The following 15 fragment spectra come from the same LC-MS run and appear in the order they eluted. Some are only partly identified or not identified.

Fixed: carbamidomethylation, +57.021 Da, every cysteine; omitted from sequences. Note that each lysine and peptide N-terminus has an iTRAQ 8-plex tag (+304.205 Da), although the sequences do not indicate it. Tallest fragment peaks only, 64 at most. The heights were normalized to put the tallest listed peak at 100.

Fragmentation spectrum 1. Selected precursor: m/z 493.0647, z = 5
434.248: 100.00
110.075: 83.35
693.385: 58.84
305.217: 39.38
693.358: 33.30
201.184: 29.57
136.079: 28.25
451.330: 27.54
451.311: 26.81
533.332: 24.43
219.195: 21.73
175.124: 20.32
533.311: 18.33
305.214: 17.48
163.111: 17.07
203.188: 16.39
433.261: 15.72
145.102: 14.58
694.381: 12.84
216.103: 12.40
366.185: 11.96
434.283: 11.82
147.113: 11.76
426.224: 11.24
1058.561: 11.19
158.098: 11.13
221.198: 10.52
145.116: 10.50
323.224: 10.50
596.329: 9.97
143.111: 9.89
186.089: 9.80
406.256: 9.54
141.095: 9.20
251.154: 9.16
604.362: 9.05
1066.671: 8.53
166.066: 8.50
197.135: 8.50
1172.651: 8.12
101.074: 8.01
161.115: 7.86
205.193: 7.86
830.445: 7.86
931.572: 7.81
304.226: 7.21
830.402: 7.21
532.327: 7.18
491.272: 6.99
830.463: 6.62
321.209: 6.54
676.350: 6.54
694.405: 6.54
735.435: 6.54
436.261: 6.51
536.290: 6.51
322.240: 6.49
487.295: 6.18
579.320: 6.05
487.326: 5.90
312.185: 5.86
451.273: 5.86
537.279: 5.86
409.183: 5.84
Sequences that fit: no reliable match

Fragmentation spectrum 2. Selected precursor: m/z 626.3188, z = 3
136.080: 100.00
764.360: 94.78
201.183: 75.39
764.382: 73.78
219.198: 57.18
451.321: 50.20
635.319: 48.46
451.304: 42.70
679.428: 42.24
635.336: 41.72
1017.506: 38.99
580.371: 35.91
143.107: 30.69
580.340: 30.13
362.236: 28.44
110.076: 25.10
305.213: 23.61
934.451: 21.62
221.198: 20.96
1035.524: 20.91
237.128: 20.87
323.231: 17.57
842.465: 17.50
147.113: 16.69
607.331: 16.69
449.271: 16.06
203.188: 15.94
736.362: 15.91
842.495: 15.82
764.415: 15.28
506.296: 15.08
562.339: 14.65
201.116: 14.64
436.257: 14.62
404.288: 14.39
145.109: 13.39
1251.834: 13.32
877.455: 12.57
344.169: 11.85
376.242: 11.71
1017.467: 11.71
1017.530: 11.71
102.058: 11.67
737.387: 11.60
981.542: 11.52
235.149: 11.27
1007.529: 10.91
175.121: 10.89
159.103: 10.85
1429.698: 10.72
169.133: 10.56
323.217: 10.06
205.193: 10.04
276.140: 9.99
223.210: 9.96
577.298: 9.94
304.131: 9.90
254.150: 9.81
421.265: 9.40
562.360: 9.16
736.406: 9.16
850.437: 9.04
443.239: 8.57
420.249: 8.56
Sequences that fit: no peptide assigned

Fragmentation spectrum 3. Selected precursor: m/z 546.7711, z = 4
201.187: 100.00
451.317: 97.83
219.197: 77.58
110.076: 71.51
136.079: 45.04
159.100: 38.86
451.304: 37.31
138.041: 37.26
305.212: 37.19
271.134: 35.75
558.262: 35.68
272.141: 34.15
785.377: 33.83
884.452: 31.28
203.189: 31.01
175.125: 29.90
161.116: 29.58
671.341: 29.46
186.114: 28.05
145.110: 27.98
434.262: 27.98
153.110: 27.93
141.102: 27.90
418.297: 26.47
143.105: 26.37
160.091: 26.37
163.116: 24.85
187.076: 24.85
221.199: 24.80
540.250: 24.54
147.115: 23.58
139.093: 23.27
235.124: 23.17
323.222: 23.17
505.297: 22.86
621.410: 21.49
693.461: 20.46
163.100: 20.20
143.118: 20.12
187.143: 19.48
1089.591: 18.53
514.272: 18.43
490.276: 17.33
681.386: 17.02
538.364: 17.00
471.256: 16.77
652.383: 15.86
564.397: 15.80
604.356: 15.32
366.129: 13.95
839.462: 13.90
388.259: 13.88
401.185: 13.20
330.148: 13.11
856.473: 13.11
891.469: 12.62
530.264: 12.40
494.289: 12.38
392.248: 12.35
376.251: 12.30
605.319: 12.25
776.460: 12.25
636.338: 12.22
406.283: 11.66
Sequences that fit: unassigned

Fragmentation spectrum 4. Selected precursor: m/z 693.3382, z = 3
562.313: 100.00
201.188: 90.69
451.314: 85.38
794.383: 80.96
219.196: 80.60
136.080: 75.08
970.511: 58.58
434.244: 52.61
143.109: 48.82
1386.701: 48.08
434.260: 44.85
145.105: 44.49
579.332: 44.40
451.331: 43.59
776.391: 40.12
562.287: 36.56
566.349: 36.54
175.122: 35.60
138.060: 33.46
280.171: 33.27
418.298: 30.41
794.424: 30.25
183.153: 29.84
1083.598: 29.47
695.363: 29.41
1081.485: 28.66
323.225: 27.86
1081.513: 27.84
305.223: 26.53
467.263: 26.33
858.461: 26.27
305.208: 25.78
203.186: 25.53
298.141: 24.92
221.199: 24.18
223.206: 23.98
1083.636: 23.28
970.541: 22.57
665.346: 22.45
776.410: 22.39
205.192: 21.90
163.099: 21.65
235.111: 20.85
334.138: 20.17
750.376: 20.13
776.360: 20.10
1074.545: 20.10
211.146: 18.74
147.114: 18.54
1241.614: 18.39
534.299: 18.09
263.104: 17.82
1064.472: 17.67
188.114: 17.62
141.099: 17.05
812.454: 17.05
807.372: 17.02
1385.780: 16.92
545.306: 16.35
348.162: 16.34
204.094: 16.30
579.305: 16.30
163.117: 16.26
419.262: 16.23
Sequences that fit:
1. EQMTPLSEYEDK: 75%
Fragment ions: 434.26 -> b1, 451.31 -> y1, 562.31 -> b2, 566.35 -> y2, 750.38 -> y10-17(2+), 776.39 -> b4-18, 794.42 -> b4, 858.46 -> y4, 1074.55 -> y6

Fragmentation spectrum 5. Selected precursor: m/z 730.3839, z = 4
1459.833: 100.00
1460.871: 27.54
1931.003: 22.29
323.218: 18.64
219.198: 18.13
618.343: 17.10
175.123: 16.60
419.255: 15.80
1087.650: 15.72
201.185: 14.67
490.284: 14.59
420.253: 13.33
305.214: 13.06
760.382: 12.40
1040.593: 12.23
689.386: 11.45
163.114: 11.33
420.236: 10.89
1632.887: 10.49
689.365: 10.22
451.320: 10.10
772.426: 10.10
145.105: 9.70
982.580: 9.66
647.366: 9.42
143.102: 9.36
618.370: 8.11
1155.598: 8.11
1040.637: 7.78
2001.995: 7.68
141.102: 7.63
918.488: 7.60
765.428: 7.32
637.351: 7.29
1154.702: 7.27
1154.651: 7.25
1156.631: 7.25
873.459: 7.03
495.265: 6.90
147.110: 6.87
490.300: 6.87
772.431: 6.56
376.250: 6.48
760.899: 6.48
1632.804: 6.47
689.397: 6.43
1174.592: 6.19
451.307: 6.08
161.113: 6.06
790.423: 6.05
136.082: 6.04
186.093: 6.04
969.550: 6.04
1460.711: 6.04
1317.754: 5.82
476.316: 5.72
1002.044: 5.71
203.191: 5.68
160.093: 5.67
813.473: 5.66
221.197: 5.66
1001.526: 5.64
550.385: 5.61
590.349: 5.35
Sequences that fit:
1. DQVQIVADLATRCM(ox)LFGGDGK: 35%
Fragment ions: 305.21 -> tag ion, 420.24 -> b1, 451.32 -> y1, 490.28 -> y7-18(2+), 647.37 -> b3, 873.46 -> y13(2+), 969.55 -> b6-18, 1040.59 -> b7-18, 1156.63 -> b8-17, 1460.71 -> y10, 1632.80 -> y12

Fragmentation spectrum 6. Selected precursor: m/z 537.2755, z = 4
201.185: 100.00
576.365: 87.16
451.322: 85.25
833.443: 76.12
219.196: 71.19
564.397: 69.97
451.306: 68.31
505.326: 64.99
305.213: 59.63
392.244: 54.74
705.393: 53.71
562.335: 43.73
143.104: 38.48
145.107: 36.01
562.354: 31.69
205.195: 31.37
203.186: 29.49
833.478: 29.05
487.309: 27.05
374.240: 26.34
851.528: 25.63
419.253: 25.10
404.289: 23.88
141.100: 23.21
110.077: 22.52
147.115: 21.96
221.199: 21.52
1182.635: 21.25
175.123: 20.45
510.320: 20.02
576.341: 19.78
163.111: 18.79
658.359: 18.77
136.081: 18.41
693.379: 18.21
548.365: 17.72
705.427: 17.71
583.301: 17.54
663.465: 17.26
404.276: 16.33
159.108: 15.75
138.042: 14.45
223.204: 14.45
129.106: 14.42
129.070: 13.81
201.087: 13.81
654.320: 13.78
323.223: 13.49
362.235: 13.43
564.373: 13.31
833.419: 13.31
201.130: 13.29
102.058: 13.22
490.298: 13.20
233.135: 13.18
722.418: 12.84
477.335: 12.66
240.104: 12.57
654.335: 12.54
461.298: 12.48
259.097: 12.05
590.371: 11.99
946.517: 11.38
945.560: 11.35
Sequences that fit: not identified

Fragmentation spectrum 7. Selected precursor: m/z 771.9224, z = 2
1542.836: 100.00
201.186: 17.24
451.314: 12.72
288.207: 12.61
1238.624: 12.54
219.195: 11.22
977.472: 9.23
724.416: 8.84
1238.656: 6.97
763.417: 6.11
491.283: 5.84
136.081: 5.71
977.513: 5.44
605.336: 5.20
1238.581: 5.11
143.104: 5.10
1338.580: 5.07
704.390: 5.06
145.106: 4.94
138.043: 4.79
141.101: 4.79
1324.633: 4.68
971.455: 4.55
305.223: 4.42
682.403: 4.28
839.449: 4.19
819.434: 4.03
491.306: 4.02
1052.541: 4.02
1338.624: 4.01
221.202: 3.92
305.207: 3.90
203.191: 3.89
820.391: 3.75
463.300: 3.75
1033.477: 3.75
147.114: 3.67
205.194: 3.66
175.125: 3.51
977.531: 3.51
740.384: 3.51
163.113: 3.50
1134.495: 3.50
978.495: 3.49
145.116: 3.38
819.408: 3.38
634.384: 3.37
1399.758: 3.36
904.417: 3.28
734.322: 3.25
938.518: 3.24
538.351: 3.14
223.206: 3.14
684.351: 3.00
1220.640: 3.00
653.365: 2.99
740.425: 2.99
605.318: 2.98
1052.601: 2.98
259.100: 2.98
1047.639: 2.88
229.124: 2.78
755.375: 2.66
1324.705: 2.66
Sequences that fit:
1. WNVDSWK: 50%
Fragment ions: 451.31 -> y1, 463.30 -> a1, 491.28 -> b1, 605.34 -> b2, 704.39 -> b3, 724.42 -> y3, 763.42 -> prec-17(2+), 819.43 -> b4, 839.45 -> y4, 938.52 -> y5, 1052.54 -> y6, 1542.84 -> prec

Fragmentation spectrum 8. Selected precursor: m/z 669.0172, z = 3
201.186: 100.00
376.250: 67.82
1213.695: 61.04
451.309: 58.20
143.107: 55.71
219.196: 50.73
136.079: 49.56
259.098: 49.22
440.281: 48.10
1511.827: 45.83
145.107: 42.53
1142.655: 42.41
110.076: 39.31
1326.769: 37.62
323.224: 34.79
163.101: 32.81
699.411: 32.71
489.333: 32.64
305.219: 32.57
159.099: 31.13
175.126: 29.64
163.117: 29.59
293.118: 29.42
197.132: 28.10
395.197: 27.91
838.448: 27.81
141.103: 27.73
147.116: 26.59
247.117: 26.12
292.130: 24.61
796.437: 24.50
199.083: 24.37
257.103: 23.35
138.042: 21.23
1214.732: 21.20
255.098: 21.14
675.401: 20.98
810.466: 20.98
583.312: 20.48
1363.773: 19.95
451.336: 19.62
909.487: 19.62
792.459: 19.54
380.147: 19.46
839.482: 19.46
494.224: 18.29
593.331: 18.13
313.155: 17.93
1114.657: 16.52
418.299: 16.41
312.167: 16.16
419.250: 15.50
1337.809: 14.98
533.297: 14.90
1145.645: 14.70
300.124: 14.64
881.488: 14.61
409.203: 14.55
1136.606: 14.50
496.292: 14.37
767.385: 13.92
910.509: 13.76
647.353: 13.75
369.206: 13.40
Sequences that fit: none found

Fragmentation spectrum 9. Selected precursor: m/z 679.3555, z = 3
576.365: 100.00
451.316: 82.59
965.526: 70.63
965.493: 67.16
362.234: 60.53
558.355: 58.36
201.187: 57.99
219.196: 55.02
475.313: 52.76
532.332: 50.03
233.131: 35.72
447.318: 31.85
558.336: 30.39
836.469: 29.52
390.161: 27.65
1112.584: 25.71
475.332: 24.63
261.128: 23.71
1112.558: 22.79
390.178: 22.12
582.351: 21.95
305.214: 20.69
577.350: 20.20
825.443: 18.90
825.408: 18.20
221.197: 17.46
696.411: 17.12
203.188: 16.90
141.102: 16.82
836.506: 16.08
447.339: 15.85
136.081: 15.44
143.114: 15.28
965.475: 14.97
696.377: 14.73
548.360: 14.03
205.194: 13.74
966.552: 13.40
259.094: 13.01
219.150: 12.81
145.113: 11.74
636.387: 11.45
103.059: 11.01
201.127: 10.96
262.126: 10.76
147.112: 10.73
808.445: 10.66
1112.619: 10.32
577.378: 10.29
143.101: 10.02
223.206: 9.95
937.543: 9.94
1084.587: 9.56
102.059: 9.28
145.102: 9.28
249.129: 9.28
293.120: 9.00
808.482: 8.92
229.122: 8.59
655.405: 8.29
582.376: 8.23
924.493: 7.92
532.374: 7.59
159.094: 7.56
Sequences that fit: unknown

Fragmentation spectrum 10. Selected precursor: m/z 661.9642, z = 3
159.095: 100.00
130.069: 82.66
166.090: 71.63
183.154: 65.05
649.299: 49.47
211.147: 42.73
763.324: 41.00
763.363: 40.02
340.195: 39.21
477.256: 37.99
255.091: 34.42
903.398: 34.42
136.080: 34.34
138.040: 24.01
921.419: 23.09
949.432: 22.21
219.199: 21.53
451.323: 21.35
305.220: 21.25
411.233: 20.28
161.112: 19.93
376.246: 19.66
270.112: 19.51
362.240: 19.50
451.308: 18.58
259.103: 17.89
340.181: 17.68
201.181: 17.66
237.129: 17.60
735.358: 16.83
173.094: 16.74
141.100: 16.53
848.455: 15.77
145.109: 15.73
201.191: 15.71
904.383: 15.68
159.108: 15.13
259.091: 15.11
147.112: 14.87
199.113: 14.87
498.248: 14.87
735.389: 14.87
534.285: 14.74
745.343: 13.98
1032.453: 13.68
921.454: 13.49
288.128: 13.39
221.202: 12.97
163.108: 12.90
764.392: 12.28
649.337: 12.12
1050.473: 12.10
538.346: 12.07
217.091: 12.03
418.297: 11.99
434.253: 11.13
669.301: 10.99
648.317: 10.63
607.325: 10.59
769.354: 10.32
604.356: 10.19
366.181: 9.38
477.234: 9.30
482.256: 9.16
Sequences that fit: unidentified

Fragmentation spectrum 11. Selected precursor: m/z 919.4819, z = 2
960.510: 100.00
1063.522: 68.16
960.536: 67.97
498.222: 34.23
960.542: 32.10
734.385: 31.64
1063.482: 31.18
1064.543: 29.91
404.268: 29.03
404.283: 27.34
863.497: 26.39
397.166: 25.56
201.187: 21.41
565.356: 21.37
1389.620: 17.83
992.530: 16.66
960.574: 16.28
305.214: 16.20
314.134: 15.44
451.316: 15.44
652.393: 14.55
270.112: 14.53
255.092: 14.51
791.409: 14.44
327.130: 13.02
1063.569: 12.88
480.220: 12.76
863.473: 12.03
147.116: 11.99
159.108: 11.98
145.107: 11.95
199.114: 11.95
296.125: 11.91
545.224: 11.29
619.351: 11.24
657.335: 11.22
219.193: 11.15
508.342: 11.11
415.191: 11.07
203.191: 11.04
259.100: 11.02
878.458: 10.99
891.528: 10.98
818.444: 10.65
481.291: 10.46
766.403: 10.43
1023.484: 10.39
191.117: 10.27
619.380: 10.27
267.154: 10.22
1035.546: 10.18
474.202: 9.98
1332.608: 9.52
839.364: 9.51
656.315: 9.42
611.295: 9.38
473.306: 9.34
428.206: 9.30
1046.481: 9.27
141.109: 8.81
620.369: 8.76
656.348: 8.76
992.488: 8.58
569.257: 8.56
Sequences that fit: none found

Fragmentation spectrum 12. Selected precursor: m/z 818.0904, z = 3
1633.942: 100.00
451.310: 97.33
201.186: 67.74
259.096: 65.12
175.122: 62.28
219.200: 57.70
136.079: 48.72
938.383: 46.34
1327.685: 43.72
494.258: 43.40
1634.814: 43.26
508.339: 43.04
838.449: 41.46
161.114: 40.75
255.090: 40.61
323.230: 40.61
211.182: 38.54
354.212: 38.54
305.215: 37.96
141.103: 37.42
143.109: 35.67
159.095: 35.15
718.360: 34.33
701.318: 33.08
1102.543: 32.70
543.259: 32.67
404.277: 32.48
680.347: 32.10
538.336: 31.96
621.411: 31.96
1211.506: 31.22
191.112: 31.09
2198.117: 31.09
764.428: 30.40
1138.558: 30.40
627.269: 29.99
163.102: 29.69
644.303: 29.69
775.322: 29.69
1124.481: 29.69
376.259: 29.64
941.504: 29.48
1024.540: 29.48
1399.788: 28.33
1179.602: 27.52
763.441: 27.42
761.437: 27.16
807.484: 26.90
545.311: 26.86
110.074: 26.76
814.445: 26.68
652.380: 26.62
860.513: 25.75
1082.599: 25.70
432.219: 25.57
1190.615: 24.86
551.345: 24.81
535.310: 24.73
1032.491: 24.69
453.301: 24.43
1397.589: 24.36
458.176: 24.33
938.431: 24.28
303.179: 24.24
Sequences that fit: no reliable match

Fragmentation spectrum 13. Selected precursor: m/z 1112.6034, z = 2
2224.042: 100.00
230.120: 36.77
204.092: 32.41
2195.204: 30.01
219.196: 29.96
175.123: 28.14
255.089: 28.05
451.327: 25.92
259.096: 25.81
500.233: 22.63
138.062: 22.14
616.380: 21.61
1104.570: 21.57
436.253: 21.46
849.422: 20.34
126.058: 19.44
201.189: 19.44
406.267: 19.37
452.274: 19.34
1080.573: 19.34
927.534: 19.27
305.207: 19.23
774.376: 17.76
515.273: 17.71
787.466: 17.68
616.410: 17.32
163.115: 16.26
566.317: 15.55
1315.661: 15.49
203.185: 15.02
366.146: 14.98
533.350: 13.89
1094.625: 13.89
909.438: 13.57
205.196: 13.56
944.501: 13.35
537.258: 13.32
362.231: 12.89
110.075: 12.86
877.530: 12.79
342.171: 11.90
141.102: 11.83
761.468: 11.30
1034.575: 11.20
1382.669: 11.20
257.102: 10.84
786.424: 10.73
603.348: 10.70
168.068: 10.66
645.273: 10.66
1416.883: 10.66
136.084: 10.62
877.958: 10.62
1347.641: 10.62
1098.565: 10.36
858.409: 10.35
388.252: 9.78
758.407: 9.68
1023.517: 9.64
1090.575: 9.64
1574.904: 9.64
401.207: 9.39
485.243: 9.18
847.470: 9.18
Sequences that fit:
1. FNIQVSNLTQFLPQDR: 30%
Fragment ions: 452.27 -> b1, 566.32 -> b2, 877.96 -> y15-18(2+), 1090.58 -> b7-17

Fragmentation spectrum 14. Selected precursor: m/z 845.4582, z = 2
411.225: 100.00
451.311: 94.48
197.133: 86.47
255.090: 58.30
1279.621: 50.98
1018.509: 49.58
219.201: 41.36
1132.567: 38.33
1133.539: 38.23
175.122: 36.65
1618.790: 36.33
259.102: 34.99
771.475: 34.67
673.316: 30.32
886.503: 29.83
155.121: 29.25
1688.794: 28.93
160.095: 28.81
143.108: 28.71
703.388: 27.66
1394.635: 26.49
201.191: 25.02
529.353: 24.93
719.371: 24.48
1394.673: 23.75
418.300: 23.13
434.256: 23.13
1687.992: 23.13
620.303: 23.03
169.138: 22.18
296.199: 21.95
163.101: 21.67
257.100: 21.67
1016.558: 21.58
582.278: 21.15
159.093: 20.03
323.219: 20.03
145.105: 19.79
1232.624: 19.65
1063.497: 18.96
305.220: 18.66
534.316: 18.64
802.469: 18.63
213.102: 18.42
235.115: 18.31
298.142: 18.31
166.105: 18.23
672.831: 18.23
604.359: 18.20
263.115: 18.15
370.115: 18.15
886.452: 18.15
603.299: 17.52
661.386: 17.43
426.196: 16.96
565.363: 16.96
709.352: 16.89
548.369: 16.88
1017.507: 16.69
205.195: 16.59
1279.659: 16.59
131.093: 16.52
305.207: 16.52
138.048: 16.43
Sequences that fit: unassigned

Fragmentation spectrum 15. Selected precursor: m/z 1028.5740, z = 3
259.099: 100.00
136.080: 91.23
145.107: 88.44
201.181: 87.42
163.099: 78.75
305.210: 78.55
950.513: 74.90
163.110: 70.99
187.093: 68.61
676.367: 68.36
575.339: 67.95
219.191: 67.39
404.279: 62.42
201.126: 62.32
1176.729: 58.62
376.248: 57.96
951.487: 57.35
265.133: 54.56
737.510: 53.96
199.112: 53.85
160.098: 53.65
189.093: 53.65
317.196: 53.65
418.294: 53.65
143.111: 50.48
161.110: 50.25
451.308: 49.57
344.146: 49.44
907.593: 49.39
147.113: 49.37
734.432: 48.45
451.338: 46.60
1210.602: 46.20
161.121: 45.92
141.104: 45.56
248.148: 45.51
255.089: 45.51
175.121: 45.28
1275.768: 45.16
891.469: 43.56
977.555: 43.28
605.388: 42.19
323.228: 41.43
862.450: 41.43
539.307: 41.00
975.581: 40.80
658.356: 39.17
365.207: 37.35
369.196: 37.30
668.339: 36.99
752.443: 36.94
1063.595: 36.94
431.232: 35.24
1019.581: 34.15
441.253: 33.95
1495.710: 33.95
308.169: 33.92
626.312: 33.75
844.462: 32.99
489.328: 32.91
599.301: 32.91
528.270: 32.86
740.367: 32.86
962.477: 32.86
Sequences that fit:
1. KVAPGDVVELSGIFLPIPYTGFR: 85%
Monoisotopic mass: 3082.7681 Da
Bond coverage: 8 of 22
Fragment ions: 175.12 -> y1, 305.21 -> tag ion, 737.51 -> b1, 740.37 -> y6, 752.44 -> b9(2+), 950.51 -> y8, 1063.60 -> y9, 1176.73 -> b6, 1275.77 -> b7

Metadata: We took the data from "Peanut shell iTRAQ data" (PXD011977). This one is from Arachis hypogaea. Peptides were generated by digestion with trypsin. The spectra were recorded on TripleTOF 5600.